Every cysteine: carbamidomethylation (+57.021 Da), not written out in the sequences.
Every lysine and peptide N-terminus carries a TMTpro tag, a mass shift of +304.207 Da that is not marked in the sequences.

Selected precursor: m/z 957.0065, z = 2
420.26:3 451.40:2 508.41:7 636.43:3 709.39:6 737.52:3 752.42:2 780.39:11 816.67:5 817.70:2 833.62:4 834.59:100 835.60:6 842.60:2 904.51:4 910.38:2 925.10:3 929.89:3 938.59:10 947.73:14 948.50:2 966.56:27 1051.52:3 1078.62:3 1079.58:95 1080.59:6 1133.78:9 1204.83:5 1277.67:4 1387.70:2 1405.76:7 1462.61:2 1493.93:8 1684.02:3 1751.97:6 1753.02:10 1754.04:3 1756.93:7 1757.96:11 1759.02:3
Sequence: DCEAWIPTQGK
Probability: 0.99
Could also be: none
Mods: only the fixed ones; Monoisotopic mass: 1912.0010 Da; Explained intensity: 83%; Bond coverage: 9 of 10; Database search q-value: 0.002; Protein match: Serine--tRNA ligase (serS, A0A5P2AU03); Location: 335-345; Taxon: Streptomyces venezuelae; Neutral mass: 1911.998 Da; Residues the ladder does not order: C2-E3
Peak annotations: {"420.26": "b1", "451.40": "y1", "508.41": "y2", "636.43": "y3", "709.39": "b3", "737.52": "y4", "752.42": "a4", "780.39": "b4", "816.67": "y5-H2O", "834.59": "y5", "835.60": "y5 M+1", "938.59": "a5", "947.73": "y6", "966.56": "b5", "1051.52": "a6", "1079.58": "b6", "1080.59": "b6 M+1", "1133.78": "y7", "1204.83": "y8", "1277.67": "b8", "1387.70": "b9-H2O", "1405.76": "b9", "1493.93": "y10"}

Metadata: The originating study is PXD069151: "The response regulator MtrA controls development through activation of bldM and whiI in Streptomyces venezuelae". This one is from Streptomyces venezuelae. Conditions of this sample: strain: NRRL B-65442; material: mycelium from agar colonies; time: 5 days; mixed channels: wild type and mtrA deletion, each on MYM agar and R2YE agar; genome: NZ_CP018074.1. The protease here was trypsin. Fragment spectra were generated by CID and measured on Orbitrap Eclipse. Fragment tolerance: 0.5 m/z.